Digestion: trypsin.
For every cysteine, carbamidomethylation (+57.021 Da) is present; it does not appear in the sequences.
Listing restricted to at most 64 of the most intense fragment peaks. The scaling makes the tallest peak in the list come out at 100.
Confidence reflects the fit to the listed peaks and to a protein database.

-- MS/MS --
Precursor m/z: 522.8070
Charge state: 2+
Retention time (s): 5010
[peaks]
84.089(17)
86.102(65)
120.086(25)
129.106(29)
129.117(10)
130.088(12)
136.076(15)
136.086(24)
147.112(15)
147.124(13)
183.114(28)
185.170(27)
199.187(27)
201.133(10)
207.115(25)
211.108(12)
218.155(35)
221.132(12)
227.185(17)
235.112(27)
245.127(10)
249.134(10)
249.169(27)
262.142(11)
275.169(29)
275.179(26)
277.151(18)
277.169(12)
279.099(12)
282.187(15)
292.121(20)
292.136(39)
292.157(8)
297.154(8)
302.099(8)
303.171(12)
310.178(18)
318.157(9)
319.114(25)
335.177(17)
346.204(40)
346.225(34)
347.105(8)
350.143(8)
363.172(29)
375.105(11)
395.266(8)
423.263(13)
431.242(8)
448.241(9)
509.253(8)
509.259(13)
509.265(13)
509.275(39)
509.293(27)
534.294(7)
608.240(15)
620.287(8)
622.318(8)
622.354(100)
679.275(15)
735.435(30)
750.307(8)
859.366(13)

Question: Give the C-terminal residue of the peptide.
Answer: Lysine [K].

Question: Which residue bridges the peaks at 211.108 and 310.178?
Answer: They sit 99.070 apart, and that matches valine (V) (residue mass 99.068).

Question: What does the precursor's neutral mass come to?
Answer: 1043.599 Da, from (m/z − 1.00728) × 2.

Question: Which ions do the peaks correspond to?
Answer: 147.11 y(1) +K | 218.16 y(2) +A | 275.17 y(3) +G | 346.20 y(4) +A | 509.28 y(5) +Y | 622.35 y(6) +I | 735.44 y(7) +I | 211.11 b(2) +[Gln->pyro-Glu]-QV | 310.18 b(3) +V | 423.26 b(4) +I | 130.09 y(1)-NH3 | 303.17 y(6)-NH3^2 | 292.16 b(3)-H2O | 183.11 a(2) | 282.19 a(3) | 395.27 a(4) | 363.17 internal YAGA | 136.08 Y immonium

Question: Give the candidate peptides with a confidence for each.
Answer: [Gln->pyro-Glu]-QVVIIYAGAK, secure, 99%